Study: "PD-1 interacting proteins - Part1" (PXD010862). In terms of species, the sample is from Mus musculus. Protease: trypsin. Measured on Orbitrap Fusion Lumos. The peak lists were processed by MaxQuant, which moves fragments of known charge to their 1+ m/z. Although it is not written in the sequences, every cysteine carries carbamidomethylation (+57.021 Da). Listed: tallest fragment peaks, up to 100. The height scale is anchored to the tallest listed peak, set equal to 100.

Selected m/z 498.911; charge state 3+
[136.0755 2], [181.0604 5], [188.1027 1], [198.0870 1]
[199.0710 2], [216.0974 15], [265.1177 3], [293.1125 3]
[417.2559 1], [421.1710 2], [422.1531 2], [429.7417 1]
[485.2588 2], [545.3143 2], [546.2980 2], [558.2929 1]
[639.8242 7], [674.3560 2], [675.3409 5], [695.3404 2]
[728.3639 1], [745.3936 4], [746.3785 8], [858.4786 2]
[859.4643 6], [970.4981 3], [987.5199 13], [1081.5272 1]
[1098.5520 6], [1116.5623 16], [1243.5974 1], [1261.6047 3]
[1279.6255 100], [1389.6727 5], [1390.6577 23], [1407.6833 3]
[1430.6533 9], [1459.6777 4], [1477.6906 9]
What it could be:
  SQYEQ[+0.9840]LAEQNRK (confidence 80%)
  SQYEQLAEQ[+0.9840]NRK (confidence 15%)
The peaks do not settle the modification site.
Measured neutral mass: 1493.711 Da
Explained peaks (first sequence):
417.2559,y3
545.3143,y4
674.3560,y5
745.3936,y6
858.4786,y7
429.7417,y7 2+
987.5199,y8
1116.5623,y9
1279.6255,y10
1407.6833,y11
216.0974,b2
728.3639,y6-NH3
970.4981,y8-NH3
485.2588,y8-H2O 2+
1098.5520,y9-H2O
1261.6047,y10-H2O
1389.6727,y11-H2O
1390.6577,y11-NH3
695.3404,y11-H2O 2+
198.0870,b2-H2O
199.0710,b2-NH3
188.1027,a2
265.1177,internal-YE-CO
293.1125,internal-YE
421.1710,internal-QYE
422.1531,internal-YEQ[+0.9840]
136.0755,immonium Y